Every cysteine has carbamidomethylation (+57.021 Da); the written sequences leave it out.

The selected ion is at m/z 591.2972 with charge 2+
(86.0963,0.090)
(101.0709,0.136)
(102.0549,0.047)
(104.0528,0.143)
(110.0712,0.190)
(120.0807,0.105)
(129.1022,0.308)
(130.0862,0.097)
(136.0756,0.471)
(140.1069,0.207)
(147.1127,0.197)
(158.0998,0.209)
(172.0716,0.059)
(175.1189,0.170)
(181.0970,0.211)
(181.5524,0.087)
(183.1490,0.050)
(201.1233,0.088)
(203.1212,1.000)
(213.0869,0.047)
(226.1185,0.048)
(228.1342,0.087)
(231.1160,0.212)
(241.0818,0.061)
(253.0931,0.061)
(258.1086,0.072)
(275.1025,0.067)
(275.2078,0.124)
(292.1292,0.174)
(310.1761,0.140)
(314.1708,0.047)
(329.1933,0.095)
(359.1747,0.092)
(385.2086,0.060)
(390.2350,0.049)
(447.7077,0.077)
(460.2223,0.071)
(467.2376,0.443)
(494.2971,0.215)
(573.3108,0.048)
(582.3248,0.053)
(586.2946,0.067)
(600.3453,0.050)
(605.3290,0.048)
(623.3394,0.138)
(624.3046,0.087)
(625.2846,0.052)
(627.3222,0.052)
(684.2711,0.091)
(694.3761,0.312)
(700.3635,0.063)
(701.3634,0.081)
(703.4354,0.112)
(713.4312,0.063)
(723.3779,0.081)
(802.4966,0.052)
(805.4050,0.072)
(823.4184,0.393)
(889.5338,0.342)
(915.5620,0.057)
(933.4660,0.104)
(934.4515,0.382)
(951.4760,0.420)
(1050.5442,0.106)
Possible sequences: {"MVQEAEK[Propionyl]YK": "90%"}
PTMs: propionylation on K7 | Calculated monoisotopic mass: 1180.5798 Da | Precursor mass error: +0.0 ppm | Intensity explained: 61% | Neutral mass: 1180.580 Da
Peak annotations:
(86.0963,0.090) "?"
(101.0709,0.136) "immonium Q"
(102.0549,0.047) "immonium E"
(104.0528,0.143) "immonium M"
(110.0712,0.190) "?"
(120.0807,0.105) "?"
(129.1022,0.308) "y(1)-H2O+"
(130.0862,0.097) "y(1)-NH3+"
(136.0756,0.471) "immonium Y"
(140.1069,0.207) "?"
(147.1127,0.197) "y(1)+"
(158.0998,0.209) "?"
(172.0716,0.059) "?"
(175.1189,0.170) "?"
(181.0970,0.211) "?"
(181.5524,0.087) "?"
(183.1490,0.050) "?"
(201.1233,0.088) "?"
(203.1212,1.000) "a(2)+"
(213.0869,0.047) "?"
(226.1185,0.048) "?"
(228.1342,0.087) "internal VQ"
(231.1160,0.212) "b(2)+"
(241.0818,0.061) "?"
(253.0931,0.061) "?"
(258.1086,0.072) "internal QE"
(275.1025,0.067) "?"
(275.2078,0.124) "?"
(292.1292,0.174) "?"
(310.1761,0.140) "y(2)+"
(314.1708,0.047) "internal EK[Propionyl]"
(329.1933,0.095) "?"
(359.1747,0.092) "b(3)+"
(385.2086,0.060) "internal AEK[Propionyl]"
(390.2350,0.049) "?"
(447.7077,0.077) "?"
(460.2223,0.071) "?"
(467.2376,0.443) "y(7)-H2O++"
(494.2971,0.215) "y(3)+"
(573.3108,0.048) "?"
(582.3248,0.053) "?"
(586.2946,0.067) "?"
(600.3453,0.050) "?"
(605.3290,0.048) "y(4)-H2O+"
(623.3394,0.138) "y(4)+"
(624.3046,0.087) "?"
(625.2846,0.052) "?"
(627.3222,0.052) "?"
(684.2711,0.091) "?"
(694.3761,0.312) "y(5)+"
(700.3635,0.063) "?"
(701.3634,0.081) "?"
(703.4354,0.112) "?"
(713.4312,0.063) "?"
(723.3779,0.081) "?"
(802.4966,0.052) "?"
(805.4050,0.072) "y(6)-H2O+"
(823.4184,0.393) "y(6)+"
(889.5338,0.342) "?"
(915.5620,0.057) "?"
(933.4660,0.104) "y(7)-H2O+"
(934.4515,0.382) "y(7)-NH3+"
(951.4760,0.420) "y(7)+"
(1050.5442,0.106) "y(8)+"

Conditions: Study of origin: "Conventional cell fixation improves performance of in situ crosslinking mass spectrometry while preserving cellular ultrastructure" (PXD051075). Organisms in this study: Escherichia coli and Homo sapiens. Conditions of this sample: strain: A549; material: cells; treatment: no fixation; dose: 1 mM labeling reagent; time: 30 min labeling; medium: Ham's F-12K with 10% FBS. Proteins were cut into peptides with trypsin. MS2 spectra: HCD, acquired on Orbitrap Eclipse.